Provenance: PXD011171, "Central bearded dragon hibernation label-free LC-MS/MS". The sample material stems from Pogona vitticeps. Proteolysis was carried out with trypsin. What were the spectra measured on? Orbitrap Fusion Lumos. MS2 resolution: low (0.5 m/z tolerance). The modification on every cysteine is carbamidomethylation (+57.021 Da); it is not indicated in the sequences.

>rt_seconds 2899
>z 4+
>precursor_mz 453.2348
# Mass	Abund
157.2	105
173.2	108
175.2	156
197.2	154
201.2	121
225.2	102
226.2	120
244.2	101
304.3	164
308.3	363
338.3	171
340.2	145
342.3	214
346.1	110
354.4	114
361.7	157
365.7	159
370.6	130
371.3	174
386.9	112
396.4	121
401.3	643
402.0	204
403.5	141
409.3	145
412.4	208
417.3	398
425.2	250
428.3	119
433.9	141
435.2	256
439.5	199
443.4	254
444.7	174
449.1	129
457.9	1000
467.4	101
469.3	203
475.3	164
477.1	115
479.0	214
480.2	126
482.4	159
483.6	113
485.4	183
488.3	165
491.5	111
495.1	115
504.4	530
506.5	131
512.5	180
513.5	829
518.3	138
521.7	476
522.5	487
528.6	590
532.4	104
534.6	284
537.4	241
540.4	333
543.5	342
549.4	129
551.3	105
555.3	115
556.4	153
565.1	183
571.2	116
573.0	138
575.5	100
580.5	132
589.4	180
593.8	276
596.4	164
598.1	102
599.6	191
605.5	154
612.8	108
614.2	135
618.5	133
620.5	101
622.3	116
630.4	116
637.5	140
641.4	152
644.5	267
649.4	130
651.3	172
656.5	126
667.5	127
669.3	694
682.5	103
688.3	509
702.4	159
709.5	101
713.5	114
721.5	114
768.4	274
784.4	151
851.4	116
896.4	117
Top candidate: SLHSDEVQIADQVRGR (confidence 99%)
Intensity explained: 23% | Backbone bonds with an ion: 10 of 15 | Protein: IQ motif and SEC7 domain-containing protein 1 isoform X1 (IQSEC1, A0ABM5FK67) | Residues: 398-413 | Precursor neutral mass: 1808.910 Da | Residues the ladder does not order: S1-L2, A10-D11, Q12-G15
Labelled peaks: 175.2 = y1, 308.3 = y5^2+, 401.3 = y7^2+, 457.9 = y8^2+, 521.7 = y9^2+, 201.2 = b2, 338.3 = b3, 425.2 = b4, 540.4 = b5, 669.3 = b6, 768.4 = b7, 896.4 = b8